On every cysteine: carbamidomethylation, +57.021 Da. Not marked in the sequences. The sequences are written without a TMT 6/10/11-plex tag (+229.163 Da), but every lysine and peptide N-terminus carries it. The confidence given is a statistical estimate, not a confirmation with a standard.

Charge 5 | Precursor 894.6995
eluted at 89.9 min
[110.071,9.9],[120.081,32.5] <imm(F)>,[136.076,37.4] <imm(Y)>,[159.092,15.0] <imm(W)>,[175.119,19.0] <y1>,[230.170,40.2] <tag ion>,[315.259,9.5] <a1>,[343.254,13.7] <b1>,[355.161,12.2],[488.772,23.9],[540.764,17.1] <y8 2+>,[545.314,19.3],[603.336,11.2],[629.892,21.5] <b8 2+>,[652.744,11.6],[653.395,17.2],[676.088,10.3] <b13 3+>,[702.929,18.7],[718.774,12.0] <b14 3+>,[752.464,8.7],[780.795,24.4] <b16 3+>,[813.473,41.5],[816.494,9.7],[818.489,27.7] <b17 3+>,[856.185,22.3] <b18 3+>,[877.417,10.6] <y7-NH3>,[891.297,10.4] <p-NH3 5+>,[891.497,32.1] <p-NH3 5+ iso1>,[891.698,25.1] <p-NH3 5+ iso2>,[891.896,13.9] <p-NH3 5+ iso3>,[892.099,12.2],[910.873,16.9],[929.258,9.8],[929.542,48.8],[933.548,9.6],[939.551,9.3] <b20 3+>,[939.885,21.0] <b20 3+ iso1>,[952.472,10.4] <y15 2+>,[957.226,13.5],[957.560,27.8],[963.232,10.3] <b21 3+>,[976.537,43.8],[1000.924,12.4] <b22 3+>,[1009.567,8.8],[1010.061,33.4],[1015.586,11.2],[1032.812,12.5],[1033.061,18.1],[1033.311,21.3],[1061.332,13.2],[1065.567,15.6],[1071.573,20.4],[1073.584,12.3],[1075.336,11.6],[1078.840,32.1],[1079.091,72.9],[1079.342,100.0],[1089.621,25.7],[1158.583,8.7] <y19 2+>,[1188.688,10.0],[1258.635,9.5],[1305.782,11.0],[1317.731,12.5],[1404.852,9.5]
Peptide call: IITAESGKPLKEAQGEILYSALFLEWFSEEARR
Assignment confidence: 90%
Calculated mass: 4468.4615 Da
Error: -0.1 ppm
Share of listed intensity explained: 36%
Backbone bonds with an ion: 12 of 32
Species: Mus musculus
Precursor neutral mass: 4468.461 Da
Probable second peptide in the scan: LMEPIYLVEIQCPEQVVGGIYGVLNRK/4 at m/z 894.75, with b3 603.336, b5 813.473, b6 976.537, b7 1089.621, b8 1188.688, y10 1305.782, b9 1317.731, y11 1404.852

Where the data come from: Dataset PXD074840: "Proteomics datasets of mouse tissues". The sample was prepared from Mus musculus. The proteins had been digested by trypsin. Recorded with HCD fragmentation (instrument: Orbitrap Exploris 240).